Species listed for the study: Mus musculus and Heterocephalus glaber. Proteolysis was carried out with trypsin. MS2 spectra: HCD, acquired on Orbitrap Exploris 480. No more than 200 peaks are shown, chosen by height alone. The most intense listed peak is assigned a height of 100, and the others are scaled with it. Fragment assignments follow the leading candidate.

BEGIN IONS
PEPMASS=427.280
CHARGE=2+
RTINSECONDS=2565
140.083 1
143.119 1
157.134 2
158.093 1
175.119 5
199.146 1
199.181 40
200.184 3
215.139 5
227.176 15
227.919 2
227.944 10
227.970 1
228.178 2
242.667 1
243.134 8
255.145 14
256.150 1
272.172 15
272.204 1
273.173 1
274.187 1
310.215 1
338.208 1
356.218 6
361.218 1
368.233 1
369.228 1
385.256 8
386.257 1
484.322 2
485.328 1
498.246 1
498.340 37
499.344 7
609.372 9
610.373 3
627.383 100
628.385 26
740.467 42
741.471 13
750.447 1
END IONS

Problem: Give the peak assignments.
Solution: 175.119 y1+ | 272.172 y2+ | 385.256 y3+ | 498.340 y4+ | 627.383 y5+ | 740.467 y6+ | 227.176 b2+ | 356.218 b3+ | 158.093 y1-NH3+ | 255.145 y2-NH3+ | 368.233 y3-NH3+ | 609.372 y5-H2O+ | 338.208 b3-H2O+ | 199.181 a2+ | 215.139 internal-LE-CO | 243.134 internal-LE | 200.184 a2+ isotope | 256.150 y2-NH3+ isotope | 273.173 y2+ isotope | 386.257 y3+ isotope | 499.344 y4+ isotope | 610.373 y5-H2O+ isotope | 628.385 y5+ isotope | 741.471 y6+ isotope

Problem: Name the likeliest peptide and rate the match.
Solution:
* ILELIPR [firm]

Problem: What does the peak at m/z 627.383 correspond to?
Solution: Identity of m/z 627.383: y5+ - the last 5 residues (ELIPR), charge 1+.

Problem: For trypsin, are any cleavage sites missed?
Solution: None were missed.